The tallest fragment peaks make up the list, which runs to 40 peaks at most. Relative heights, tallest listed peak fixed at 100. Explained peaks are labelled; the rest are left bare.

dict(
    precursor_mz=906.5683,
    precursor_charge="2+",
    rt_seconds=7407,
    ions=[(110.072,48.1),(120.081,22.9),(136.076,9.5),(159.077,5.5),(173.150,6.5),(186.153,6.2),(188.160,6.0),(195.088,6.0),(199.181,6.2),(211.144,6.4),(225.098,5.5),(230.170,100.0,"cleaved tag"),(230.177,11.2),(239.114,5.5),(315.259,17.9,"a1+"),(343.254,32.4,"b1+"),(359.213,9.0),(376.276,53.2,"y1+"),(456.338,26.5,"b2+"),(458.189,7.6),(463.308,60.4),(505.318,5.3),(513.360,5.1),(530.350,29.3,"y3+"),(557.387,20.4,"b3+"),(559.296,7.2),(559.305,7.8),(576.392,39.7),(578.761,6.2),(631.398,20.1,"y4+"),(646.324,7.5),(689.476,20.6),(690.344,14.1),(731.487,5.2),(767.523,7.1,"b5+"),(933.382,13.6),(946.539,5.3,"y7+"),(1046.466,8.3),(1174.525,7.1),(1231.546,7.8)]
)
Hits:
  [TMT6plex]-ILTPLVSLDTPGK[TMT6plex] - 0.99
PTMs: a TMT 6/10/11-plex tag on the N-terminus and a TMT 6/10/11-plex tag on K13
Elemental formula: C78[13C]8H148N16[15N]2O23
Monoisotopic mass: 1811.1174 Da
Mass error: +2.6 ppm
Bonds covered: 8 of 12
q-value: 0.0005
From protein: Glyoxalase domain-containing protein 4 (GLOD4, Q9HC38)
Residues whose order the peaks leave open: P4-L5, S7-D9, P11-G12

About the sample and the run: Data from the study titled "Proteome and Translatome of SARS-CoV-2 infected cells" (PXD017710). Material from Homo sapiens was analysed. Recorded for this sample: run type: fraction series; material: cells; fraction: 7. The digestion used trypsin. MS2 spectra: HCD, acquired on Q Exactive HF.